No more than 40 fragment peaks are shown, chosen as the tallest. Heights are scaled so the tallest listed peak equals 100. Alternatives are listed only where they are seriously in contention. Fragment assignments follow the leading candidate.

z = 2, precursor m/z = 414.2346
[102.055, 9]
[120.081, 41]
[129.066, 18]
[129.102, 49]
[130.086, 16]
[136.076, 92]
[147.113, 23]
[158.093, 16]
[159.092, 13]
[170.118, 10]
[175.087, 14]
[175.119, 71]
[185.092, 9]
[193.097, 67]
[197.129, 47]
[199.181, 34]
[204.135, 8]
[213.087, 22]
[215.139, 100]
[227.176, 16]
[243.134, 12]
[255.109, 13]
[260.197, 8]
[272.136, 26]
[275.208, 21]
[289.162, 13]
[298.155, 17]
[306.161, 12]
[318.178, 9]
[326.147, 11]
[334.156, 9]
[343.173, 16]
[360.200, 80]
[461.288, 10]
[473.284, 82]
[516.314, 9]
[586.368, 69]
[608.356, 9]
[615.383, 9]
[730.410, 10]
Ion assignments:
y1: 175.119
y4: 516.314
y5: 615.383
y6: 730.410
b2: 213.087
y1-NH3: 158.093
y2-H2O: 272.136
a2: 185.092
Interpretation: PDVLIDR - 0.95
PTMs: none | Chemical formula: C36H62N10O12 | Theoretical neutral mass: 826.4549 Da | Precursor error: -0.3 ppm | Matched intensity: 15% | Cleavages seen: 4 of 6 | Measured neutral mass: 826.455 Da | Order taken from the database: L4-D6

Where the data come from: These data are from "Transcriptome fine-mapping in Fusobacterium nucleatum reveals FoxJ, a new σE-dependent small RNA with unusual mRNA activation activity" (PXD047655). Source organism: Fusobacterium nucleatum subsp. nucleatum ATCC 23726. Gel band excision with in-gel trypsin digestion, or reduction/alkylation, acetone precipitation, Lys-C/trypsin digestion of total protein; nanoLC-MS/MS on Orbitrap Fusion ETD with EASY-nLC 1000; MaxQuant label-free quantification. The proteins had been digested by trypsin. Instrument: Orbitrap Fusion, HCD.